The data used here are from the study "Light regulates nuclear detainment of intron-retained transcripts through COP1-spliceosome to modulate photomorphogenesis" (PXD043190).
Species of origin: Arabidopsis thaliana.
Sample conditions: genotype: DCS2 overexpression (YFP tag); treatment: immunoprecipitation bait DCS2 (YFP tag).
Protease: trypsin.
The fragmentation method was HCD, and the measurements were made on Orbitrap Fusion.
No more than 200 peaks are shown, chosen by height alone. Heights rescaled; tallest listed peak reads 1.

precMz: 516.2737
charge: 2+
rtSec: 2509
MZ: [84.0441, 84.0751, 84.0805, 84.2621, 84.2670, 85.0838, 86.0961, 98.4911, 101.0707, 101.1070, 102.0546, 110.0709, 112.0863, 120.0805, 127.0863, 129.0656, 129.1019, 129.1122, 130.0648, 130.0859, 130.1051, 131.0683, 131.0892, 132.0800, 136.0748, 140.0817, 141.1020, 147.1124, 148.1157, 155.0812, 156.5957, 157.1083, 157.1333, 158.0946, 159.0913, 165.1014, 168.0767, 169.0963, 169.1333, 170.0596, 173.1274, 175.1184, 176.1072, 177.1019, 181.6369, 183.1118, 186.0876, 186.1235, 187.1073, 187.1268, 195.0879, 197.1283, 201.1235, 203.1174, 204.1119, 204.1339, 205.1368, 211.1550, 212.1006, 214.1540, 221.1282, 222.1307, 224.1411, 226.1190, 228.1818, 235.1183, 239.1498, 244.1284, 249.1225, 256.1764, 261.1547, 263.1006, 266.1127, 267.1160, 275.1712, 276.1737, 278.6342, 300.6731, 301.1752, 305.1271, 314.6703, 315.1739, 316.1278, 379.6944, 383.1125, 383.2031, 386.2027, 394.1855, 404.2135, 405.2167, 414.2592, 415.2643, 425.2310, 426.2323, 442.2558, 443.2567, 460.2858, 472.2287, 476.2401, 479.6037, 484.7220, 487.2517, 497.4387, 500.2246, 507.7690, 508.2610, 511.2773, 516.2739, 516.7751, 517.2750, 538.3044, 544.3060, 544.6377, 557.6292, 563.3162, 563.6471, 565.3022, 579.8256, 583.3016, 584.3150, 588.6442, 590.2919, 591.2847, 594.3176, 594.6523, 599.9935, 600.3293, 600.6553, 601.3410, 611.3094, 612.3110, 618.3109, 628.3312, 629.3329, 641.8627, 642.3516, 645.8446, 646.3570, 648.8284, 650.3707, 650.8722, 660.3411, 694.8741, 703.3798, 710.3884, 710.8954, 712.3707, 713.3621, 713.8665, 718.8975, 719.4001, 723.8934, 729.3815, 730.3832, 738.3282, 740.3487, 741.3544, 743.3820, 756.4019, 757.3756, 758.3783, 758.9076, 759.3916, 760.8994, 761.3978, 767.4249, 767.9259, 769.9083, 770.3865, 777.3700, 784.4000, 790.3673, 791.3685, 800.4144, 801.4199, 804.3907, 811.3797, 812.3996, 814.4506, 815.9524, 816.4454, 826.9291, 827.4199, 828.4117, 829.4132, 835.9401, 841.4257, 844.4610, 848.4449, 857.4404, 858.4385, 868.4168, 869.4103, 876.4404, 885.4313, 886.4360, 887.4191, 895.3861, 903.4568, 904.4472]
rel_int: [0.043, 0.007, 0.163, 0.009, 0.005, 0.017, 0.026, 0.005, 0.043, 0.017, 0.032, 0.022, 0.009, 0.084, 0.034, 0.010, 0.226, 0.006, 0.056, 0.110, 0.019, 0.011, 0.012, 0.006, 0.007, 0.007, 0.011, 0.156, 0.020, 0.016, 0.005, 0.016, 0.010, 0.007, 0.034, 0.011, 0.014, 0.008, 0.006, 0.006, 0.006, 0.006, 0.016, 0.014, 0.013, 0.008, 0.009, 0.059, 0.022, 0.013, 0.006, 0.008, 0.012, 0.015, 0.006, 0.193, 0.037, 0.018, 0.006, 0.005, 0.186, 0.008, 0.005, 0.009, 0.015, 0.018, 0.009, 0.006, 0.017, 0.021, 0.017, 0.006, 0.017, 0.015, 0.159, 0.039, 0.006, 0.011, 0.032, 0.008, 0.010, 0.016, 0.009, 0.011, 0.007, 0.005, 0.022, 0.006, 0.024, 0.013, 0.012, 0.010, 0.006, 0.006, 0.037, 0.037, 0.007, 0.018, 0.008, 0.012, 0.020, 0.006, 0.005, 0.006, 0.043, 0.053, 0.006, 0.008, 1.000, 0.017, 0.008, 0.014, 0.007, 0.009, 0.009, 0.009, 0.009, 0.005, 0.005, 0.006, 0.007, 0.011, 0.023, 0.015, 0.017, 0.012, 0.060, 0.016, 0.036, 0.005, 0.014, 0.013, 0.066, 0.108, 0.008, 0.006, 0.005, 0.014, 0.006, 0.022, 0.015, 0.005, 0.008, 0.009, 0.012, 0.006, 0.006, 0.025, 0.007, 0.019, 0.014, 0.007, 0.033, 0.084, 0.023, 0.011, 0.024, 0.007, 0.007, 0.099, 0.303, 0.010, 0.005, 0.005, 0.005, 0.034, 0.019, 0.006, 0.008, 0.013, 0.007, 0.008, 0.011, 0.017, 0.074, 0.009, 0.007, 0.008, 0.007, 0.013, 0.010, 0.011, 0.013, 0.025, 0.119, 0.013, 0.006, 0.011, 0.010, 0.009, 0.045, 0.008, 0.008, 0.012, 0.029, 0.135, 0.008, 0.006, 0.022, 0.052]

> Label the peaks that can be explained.
| m/z | ion |
|---|---|
| 129.1019 | y1-H2O |
| 204.1339 | y2 |
| 84.0805 | immonium K-NH3 |
| 275.1712 | y3 |
| 147.1124 | y1 |
| 130.0859 | y1-NH3 |
| 757.3756 | b5 |
| 628.3312 | b4 |
| 186.1235 | y2-H2O |
| 84.0441 | immonium E-H2O |
| 276.1737 | y3 M+1 |
| 205.1368 | y2 M+1 |
| 442.2558 | b3 |
| 159.0913 | immonium W |
| 729.3815 | a5 |
| 102.0546 | immonium E |
| 885.4313 | b7 |
| 828.4117 | b6 |
| 404.2135 | y4 |
| 386.2027 | y4-H2O |
| 187.1073 | y2-NH3 |
| 256.1764 | b2 |
| 148.1157 | y1 M+1 |
| 800.4144 | a6 |
| 85.0838 | immonium K-NH3 M+1 |
| 101.1070 | immonium K |
| 228.1818 | a2 |
| 187.1268 | y2-H2O M+1 |
| 405.2167 | y4 M+1 |
| 414.2592 | a3 |
| 131.0892 | y1-NH3 M+1 |
| 740.3487 | b5-NH3 |
| 590.2919 | y5 |
| 314.6703 | b4(2+) |
| 239.1498 | b2-NH3 |
| 112.0863 | immonium R-NH3 |
| 857.4404 | a7 |
| 516.2739 | parent(2+) |
| 811.3797 | b6-NH3 |
| 129.1122 | a1 |
| 425.2310 | b3-NH3 |
| 611.3094 | b4-NH3 |

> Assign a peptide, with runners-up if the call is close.
RVWWEAGK
Posterior probability: 99%

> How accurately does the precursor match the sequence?
The calculated m/z is 516.2747, so the error is -1.9 ppm.

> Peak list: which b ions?
b2, b3, b4, b5, b6 and b7.

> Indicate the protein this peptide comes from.
Large ribosomal subunit protein bL28c (RPL28, O22795), residues 102 to 109; it is shared, with other genes numbering 2.